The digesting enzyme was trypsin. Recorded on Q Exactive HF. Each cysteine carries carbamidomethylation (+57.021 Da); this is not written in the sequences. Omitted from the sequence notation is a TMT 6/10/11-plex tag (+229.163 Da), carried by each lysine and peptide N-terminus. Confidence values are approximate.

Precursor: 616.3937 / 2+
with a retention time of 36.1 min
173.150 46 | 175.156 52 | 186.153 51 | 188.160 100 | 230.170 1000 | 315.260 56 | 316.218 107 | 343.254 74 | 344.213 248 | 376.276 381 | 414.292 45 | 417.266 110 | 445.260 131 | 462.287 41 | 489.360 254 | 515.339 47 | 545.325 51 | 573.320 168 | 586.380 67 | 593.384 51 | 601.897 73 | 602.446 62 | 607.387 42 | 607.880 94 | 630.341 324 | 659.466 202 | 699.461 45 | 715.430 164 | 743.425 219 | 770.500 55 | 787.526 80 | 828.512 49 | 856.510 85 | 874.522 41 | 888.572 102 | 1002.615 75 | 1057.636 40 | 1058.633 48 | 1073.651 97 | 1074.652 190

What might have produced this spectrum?
1. NTQGILK | 99%

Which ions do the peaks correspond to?
230.170 is cleaved tag, 316.218 is a1, 344.213 is b1, 376.276 is y1, 417.266 is a2, 445.260 is b2, 489.360 is y2, 545.325 is a3, 573.320 is b3, 602.446 is y3, 607.387 is precursor-H2O 2+, 607.880 is precursor-NH3 2+, 630.341 is b4, 659.466 is y4, 715.430 is a5, 743.425 is b5, 770.500 is y5-NH3, 787.526 is y5, 828.512 is a6, 856.510 is b6, 888.572 is y6

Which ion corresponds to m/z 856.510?
Assignment for m/z 856.510: b6, i.e. the first 6 residues (NTQGIL), charge 1+.